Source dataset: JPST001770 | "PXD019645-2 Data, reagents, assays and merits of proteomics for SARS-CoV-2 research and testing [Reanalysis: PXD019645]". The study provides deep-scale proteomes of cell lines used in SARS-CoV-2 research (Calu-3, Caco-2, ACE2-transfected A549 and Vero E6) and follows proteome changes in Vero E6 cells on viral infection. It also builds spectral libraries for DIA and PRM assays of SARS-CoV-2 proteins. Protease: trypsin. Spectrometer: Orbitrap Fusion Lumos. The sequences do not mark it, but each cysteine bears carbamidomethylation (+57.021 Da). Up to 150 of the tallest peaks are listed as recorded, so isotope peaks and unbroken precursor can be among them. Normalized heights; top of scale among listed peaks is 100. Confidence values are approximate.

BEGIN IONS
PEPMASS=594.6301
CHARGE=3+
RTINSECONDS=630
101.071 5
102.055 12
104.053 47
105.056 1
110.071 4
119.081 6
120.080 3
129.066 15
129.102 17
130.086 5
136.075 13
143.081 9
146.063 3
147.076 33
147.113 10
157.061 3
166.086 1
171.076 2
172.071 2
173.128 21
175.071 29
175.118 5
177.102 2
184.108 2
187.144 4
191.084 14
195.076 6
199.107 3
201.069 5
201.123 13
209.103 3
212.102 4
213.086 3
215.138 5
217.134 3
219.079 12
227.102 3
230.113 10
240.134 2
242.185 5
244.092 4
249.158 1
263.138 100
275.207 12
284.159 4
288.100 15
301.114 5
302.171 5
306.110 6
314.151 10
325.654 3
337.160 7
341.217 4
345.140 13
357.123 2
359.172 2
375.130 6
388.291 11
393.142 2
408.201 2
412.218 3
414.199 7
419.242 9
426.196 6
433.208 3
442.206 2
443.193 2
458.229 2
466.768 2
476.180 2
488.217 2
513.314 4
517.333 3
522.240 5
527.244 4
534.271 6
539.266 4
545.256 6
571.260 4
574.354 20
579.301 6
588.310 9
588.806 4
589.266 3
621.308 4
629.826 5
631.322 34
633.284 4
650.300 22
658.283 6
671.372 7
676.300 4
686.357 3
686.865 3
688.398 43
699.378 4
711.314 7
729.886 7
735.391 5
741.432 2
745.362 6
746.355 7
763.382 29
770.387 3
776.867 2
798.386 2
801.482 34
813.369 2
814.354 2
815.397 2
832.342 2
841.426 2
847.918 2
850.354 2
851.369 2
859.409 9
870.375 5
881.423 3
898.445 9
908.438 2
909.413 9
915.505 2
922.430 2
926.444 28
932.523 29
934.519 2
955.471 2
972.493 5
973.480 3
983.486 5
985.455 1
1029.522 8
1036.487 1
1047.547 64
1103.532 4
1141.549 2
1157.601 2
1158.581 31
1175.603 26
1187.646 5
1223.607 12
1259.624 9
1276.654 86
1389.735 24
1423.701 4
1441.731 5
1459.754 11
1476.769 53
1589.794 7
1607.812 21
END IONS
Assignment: SSMSLTQDMLNGELKK (99%)
Formula: C73H128N20O27S2
Error: -0.8 ppm
Backbone bonds with an ion: 15 of 15
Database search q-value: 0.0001
Measured neutral mass: 1780.868 Da
Peak assignments:
imm(Q) 101.07
imm(E) 102.06
imm(M) 104.05
imm(M) isotope 105.06
y1-H2O 129.10
y1-NH3 130.09
a2 147.08
y1 147.11
b2-H2O 157.06
NG internal 172.07
SL-CO internal 173.13
b2 175.07
LT-CO internal 187.14
SM-CO internal 191.08
SM-H2O internal 201.07
SL internal 201.12
TQ-H2O internal 212.10
LT internal 215.14
SM internal 219.08
TQ internal 230.11
LK internal 242.19
QD internal 244.09
y2 275.21
SLT-H2O internal 284.16
b3-H2O 288.10
NGE internal 301.11
SLT internal 302.17
b3 306.11
TQD internal 345.14
MLN internal 359.17
b4-H2O 375.13
y3 388.29
b4 393.14
LNGE internal 414.20
MSLT internal 433.21
y8 2+ 466.77
TQDM internal 476.18
b5-H2O 488.22
y4 517.33
y5 574.35
y10-H2O 2+ 579.30
y10 2+ 588.31
b6-H2O 589.27
y11-H2O 2+ 629.83
y6-NH3 671.37
y6 688.40
y13-H2O 2+ 729.89
y7 801.48
b8-H2O 832.34
y15 2+ 847.92
b8 850.35
y8 932.52
y9 1047.55
y10-H2O 1157.60
y10-NH3 1158.58
y10 1175.60
y11-NH3 1259.62
y11 1276.65
y12 1389.74
y13-NH3 1459.75
y13 1476.77
y14-H2O 1589.79
y14 1607.81